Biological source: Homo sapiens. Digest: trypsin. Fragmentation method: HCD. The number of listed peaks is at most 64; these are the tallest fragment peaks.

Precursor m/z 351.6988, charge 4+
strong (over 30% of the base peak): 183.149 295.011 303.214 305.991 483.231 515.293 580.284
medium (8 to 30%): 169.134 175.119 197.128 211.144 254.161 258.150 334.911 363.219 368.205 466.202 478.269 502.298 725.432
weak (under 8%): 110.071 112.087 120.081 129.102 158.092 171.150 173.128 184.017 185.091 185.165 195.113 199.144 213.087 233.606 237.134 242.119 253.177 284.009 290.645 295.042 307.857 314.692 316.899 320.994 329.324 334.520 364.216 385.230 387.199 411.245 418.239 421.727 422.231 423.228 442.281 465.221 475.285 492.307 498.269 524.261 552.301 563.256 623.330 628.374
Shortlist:
1. RPNDPVPIPDKR: 0.99
Modified residues: none | Chemical formula: C61H102N20O18 | Explained intensity: 75% | Organism: Homo sapiens | Observed mass: 1402.766 Da
Annotation: Imm-R-NH3 at 112.087, y1-NH3 at 158.092, int PV-CO at 169.134, y1 at 175.119, int PI-CO at 183.149, int DP-CO at 185.091, int PV at 197.128, int PI at 211.144, int DP at 213.087, b4-NH3²⁺ at 233.606, b2-NH3 at 237.134, b4²⁺ at 242.119, b2 at 254.161, y4²⁺ at 258.150, b5²⁺ at 290.645, y2 at 303.214, y8³⁺ at 307.857, y5²⁺ at 314.692, y6²⁺ at 363.219, b3 at 368.205, y3 at 418.239, b4-H2O at 465.221, b4-NH3 at 466.202, b4 at 483.231, y4-NH3 at 498.269, y4 at 515.293, b5-NH3 at 563.256, b5 at 580.284, y5 at 628.374, y6 at 725.432